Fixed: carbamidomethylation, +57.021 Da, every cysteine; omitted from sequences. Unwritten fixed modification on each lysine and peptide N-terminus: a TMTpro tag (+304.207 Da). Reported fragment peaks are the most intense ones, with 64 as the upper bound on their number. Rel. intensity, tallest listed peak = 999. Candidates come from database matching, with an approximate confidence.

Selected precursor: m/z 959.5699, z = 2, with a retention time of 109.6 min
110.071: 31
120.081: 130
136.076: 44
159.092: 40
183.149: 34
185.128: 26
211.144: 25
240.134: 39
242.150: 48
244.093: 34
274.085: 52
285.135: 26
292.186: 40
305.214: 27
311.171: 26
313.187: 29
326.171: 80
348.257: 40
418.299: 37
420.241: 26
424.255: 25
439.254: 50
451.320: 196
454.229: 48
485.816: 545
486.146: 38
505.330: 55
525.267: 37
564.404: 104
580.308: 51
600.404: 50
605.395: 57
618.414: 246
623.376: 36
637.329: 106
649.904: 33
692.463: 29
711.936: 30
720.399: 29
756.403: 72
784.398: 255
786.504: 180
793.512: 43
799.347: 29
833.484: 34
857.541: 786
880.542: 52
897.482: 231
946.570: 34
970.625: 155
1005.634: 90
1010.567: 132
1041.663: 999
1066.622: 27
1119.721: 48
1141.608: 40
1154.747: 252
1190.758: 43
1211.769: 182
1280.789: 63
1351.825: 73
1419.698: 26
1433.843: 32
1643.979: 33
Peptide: LSIPAALALGSAALGAAF
Conf.: 0.99
Precursor error: -0.4 ppm
Explained intensity: 53%
Bond coverage: 9 of 17
Cleavage: one end was not made by the enzyme
Residues whose order the peaks leave open: P4-A5, S11-F18
Peaks accounted for: 120.081 -> imm(F), 183.149 -> internal IP-CO, 185.128 -> internal AL, 211.144 -> internal IP, 240.134 -> internal PAA, 242.150 -> internal ALG, 305.214 -> tag ion, 313.187 -> internal AALG, 418.299 -> b1+, 424.255 -> internal PAALA, 505.330 -> b2+, 600.404 -> b3-H2O+, 618.414 -> b3+, 786.504 -> b5+, 857.541 -> b6+, 970.625 -> b7+, 1041.663 -> b8+, 1154.747 -> b9+, 1211.769 -> b10+, 1280.789 -> b11-H2O+, 1351.825 -> b12-H2O+

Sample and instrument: The sample material stems from Rattus norvegicus. Sample conditions: material: hippocampus; time: young adult (8 weeks old at start); tmt mix: ethanol gavage and water gavage rats; fraction: 5. Proteins were cut into peptides with trypsin. Spectra from Q Exactive HF.